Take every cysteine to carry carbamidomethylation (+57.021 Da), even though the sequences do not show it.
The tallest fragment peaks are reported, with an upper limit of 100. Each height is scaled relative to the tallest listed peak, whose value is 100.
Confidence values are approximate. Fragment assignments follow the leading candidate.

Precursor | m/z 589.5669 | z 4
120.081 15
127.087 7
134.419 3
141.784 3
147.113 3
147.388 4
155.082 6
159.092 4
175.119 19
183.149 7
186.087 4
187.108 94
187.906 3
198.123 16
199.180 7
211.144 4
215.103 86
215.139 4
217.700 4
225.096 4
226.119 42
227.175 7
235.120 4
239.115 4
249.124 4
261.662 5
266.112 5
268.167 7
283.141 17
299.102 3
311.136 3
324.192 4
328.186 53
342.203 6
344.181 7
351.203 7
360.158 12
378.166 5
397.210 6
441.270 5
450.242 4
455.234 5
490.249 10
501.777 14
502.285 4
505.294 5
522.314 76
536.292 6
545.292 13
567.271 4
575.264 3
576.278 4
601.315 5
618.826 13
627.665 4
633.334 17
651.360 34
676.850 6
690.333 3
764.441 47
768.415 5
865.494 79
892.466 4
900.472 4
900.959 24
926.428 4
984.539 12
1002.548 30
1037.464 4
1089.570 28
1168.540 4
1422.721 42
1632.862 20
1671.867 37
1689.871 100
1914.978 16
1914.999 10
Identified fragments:
- 120.081: immonium F
- 127.087: GP-CO internal
- 155.082: GP internal
- 175.119: y(1)
- 183.149: LP-CO internal
- 186.087: QG internal
- 187.108: a(2)
- 198.123: PQ-CO internal
- 199.180: IL-CO internal
- 211.144: LP internal
- 215.103: b(2)
- 215.139: TI internal
- 225.096: SH internal
- 226.119: PQ internal
- 227.175: IL internal
- 235.120: PH internal
- 239.115: HT internal
- 261.662: y(4) 2+
- 268.167: GPL internal
- 283.141: PQG internal
- 328.186: b(3)
- 344.181: TIE internal
- 397.210: PLAD internal
- 441.270: b(4)
- 501.777: y(8) 2+
- 522.314: y(4)
- 536.292: y(9)-H2O 2+
- 545.292: y(9) 2+
- 618.826: y(10) 2+
- 651.360: y(5)
- 764.441: y(6)
- 865.494: y(7)
- 900.959: y(16)-NH3 2+
- 984.539: y(8)-H2O
- 1002.548: y(8)
- 1089.570: y(9)
- 1422.721: y(12)
- 1632.862: y(14)
- 1671.867: y(15)-H2O
- 1689.871: y(15)
- 1914.978: y(17)
Proposed sequence: DVILPQGPLADFSHTIEPHLR
Conf.: 0.99
Modified residues: none
Calculated monoisotopic mass: 2354.2383 Da
Mass error: +0.1 ppm
Cleavages seen: 14 of 20
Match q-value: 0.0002
Protein match: Ribosome assembly factor mrt4 (LOC113496324, A0A7E5VSL1)
Position in protein: 134-154
Protein's organism: Trichoplusia ni
Measured neutral mass: 2354.238 Da
Order taken from the database: D1-V2, P5-Q6, P8-L9, A10-D11, P18-L20

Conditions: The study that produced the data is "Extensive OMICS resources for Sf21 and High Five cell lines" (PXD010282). Species in the dataset: Spodoptera frugiperda and Trichoplusia ni. Sample conditions: strain: High Five; material: cells; extract: tryptic peptides, high pH reversed-phase prefractionated; method: MaxQuant Andromeda peak list, HCD FTMS. Digestion was done with trypsin. Peaks come from MaxQuant's processed lists, in which most multiply charged fragments are given as 1+.